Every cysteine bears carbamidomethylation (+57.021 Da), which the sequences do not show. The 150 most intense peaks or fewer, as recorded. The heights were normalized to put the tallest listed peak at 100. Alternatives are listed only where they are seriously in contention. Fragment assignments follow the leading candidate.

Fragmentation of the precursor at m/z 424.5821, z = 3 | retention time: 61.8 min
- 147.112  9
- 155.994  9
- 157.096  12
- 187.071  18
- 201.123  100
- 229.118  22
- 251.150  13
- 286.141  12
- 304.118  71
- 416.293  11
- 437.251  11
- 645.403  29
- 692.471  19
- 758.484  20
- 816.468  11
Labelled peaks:
y1 +K 147.11
y3 +IR 416.29
y6 +GTA 645.40
y7 +L 758.48
b2 +DL 229.12
a2 201.12
internal VG 157.10
internal GE 187.07
internal VGE 286.14
Match: DLVGELGTAIRK - 90%
Modified residues: none | Chemical formula: C55H98N16O18 | Calculated mass: 1270.7245 Da | Explained intensity: 63% | Cleavages seen: 5 of 11 | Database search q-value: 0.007 | Observed mass: 1270.724 Da

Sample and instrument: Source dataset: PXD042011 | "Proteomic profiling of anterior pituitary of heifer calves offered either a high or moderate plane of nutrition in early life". The sample under study is from Bos taurus. Cleaved with trypsin. How were the spectra acquired? On Q Exactive HF, using HCD.